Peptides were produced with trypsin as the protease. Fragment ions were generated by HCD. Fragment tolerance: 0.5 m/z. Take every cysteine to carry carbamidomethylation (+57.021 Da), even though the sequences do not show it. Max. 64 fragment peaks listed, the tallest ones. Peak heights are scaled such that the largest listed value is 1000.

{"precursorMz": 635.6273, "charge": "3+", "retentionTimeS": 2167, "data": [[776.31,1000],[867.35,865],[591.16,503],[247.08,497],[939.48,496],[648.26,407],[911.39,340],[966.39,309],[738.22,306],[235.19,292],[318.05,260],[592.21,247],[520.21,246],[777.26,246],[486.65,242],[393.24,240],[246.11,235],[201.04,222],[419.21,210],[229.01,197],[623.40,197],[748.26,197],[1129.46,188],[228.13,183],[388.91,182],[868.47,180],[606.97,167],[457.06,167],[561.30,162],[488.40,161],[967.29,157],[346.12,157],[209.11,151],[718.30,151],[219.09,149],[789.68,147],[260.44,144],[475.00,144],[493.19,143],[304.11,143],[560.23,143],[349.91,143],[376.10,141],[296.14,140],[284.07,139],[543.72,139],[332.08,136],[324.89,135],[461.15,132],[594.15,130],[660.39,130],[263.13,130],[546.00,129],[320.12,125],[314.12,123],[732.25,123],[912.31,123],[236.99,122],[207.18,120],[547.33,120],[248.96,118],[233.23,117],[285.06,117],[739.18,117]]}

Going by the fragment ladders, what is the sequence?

The precursor ion (m/z 635.6273, charge 3+) has a neutral mass of 1903.860 Da.

In the y series, reading runs from the C-terminus and begins at water plus a proton (19.018):
y2 246.11: +227.09 = tentatively A + R, or K/Q + V, or L/I + N, order unknown
y3 393.24: +147.13 = F
y5 623.40: +230.16 = tentatively D + D, or E + T, or M + V, order unknown
y6 738.22: +114.82 = D
y7 867.35: +129.13 = E
y8 966.39: +99.04 = V
y9 1129.46: +163.07 = Y
From the final y ion to the full peptide (MH+): 775.41 = an unassigned stretch

The b ladder begins at 1.007 (a proton) and is read from the N-terminus:
b2 304.11: +303.10 = tentatively F + R, or M(+15.99) + R, order unknown
b3 419.21: +115.10 = D
b4 520.21: +101.00 = T
b5 591.16: +70.95 = A
b6 648.26: +57.10 = G
b7 776.31: +128.05 = K/Q
b8 939.48: +163.17 = Y

That gives {303.10}DTAG(K/Q)YVED{230.16}F{227.09}; these steps do not settle the rest.

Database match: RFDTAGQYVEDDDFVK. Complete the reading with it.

303.10 = RF (calculated 303.170)
230.16 = DD (calculated 230.054)
227.09 = VK (calculated 227.163)
Total: 1903.859 Da calculated, 1903.860 Da from the precursor.

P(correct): 0.99
Peak annotations: y2 = 246.11; y3 = 393.24; y5 = 623.40; y6 = 738.22; y7 = 867.35; y8 = 966.39; y9 = 1129.46; b2 = 304.11; b3 = 419.21; b4 = 520.21; b5 = 591.16; b5^2 = 296.14; b6 = 648.26; b6^2 = 324.89; b7 = 776.31; b7^2 = 388.91; b8 = 939.48; y2-H2O = 228.13; b5 13C = 592.21; y6 13C = 739.18; b7 13C = 777.26; y7 13C = 868.47; y8 13C = 967.29